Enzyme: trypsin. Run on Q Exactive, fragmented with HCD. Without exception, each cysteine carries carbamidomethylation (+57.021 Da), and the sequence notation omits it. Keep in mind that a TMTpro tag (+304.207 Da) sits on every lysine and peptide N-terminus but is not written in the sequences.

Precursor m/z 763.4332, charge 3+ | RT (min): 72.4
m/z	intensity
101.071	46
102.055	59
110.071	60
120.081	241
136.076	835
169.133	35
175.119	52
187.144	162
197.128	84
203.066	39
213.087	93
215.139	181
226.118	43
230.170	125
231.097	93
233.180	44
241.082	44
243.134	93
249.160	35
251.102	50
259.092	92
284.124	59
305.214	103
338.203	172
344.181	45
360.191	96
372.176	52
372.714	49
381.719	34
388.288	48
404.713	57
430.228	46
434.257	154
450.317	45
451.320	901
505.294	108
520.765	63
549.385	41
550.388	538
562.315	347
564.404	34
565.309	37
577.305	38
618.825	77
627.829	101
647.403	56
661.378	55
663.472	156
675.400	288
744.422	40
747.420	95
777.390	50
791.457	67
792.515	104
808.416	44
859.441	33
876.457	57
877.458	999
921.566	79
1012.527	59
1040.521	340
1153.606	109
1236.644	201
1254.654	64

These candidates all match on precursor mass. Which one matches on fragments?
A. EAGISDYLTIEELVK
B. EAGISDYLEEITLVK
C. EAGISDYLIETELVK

Choice A, EAGISDYLTIEELVK. b and y ion matches: 13 for A, 10 for B and 11 for C.

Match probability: 0.99
Annotated peaks: y1 = 451.32 | y2 = 550.39 | y3 = 663.47 | y4 = 792.52 | y5 = 921.57 | b1 = 434.26 | b2 = 505.29 | b3 = 562.32 | b4 = 675.40 | b6 = 877.46 | b7 = 1040.52 | b8 = 1153.61 | b9 = 1254.65 | b5-18 = 744.42 | b6-18 = 859.44 | b9-18 = 1236.64 | a4 = 647.40 | a7 = 1012.53 | internal LT-28 = 187.14 | internal LT-18 = 197.13 | internal SD = 203.07 | internal LT = 215.14 | internal EE-28 = 231.10 | internal EE-18 = 241.08 | internal IE = 243.13 | internal EE = 259.09 | internal TIE = 344.18 | internal IEE = 372.18 | imm E = 102.06 | imm Y = 136.08 | intact tag = 305.21